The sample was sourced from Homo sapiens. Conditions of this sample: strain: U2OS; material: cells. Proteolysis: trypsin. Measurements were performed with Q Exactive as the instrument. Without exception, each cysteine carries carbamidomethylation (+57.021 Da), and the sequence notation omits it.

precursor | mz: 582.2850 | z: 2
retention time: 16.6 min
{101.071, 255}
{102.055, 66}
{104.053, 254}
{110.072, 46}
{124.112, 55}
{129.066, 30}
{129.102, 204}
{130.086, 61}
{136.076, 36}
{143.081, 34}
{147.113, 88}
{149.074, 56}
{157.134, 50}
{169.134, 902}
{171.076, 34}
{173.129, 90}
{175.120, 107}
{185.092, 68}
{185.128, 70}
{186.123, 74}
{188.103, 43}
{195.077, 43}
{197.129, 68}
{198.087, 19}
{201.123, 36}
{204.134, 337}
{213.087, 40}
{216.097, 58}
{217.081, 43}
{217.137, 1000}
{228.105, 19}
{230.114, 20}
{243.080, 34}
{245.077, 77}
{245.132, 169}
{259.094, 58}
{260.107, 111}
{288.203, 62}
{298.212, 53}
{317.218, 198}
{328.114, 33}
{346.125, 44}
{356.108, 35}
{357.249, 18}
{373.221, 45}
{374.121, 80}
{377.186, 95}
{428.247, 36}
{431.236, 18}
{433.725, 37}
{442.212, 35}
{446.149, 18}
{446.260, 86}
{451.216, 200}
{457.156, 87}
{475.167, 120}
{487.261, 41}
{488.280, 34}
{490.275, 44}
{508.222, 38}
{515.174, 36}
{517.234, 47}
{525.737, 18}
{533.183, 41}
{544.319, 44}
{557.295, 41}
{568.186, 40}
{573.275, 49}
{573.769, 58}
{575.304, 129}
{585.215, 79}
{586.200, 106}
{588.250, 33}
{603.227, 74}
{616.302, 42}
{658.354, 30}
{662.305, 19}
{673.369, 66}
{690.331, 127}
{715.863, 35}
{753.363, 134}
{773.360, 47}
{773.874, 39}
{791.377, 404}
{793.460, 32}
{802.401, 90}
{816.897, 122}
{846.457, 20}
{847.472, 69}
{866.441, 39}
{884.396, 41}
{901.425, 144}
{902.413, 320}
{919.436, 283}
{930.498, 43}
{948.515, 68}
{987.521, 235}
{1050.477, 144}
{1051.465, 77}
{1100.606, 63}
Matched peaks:
147.113,y1
204.134,y2
317.218,y3
446.260,y4
575.304,y5
690.331,y6
791.377,y7
919.436,y8
1050.477,y9
525.737,y9++
245.132,b2
129.102,y1-H2O
130.086,y1-NH3
186.123,y2-H2O
428.247,y4-H2O
557.295,y5-H2O
773.360,y7-H2O
901.425,y8-H2O
902.413,y8-NH3
451.216,y8-H2O++
517.234,y9-NH3++
217.137,a2
573.275,precursor-H2O++
573.769,precursor-NH3++
217.081,internal TD
230.114,internal QT
245.077,internal DE
259.094,internal EE
260.107,internal MQ
328.114,internal TDE-H2O
346.125,internal TDE
356.108,internal DEE-H2O
374.121,internal DEE
475.167,internal TDEE
101.071,imm Q
102.055,imm E
104.053,imm M
Candidates:
* IMQTDEEIGK | near certain
Mods: none
Elemental formula: C48H82N12O19S
Calculated monoisotopic mass: 1162.5540 Da
Mass error: +1.3 ppm
Explained intensity: 56%
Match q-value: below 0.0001
From protein: Dr1-associated corepressor (DRAP1, Q14919)
Residues: 20-29
Apparently also in the isolation window: LSDDNTIGKEEIQQR/3 at m/z 582.63, with y1 175.120, b2 201.123, y3 431.236, y4 544.319, y6 802.401, y7 930.498, y8 987.521, y9 1100.606